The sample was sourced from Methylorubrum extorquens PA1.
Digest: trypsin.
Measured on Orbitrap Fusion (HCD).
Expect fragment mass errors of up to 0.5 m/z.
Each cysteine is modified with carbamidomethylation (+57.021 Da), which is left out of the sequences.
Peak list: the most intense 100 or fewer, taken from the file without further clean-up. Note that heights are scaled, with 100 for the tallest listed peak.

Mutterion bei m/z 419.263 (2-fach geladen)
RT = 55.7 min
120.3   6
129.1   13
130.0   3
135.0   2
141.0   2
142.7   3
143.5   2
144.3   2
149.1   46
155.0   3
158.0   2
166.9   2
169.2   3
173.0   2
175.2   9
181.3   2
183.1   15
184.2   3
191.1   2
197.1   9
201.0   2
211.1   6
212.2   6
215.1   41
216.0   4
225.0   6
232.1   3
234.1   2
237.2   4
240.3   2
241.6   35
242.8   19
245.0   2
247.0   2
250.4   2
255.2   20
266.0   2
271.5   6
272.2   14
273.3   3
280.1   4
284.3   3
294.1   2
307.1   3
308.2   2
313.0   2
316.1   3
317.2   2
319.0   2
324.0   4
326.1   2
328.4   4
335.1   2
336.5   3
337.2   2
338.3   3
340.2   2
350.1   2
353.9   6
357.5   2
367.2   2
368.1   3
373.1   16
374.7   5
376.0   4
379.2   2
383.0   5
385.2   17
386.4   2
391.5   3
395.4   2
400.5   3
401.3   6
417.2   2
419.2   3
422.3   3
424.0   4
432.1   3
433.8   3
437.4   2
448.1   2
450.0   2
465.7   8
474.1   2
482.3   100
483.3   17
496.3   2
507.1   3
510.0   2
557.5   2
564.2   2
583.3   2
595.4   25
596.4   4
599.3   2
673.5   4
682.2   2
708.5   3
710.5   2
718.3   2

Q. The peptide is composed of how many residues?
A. It contains 7 residues.

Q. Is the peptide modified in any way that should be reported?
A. No, there is none to report.

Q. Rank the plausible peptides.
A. {"EILPLPR": "near certain"}

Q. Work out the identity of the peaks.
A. y1 +R at 175.2 | y2 +P at 272.2 | y3 +L at 385.2 | y4 +P at 482.3 | y4++ at 241.6 | y5 +L at 595.4 | y6 +I at 708.5 | y2-NH3 at 255.2 | b3-H2O at 338.3 | a2 at 215.1 | y3 M+1 at 386.4 | y4 M+1 at 483.3 | y5 M+1 at 596.4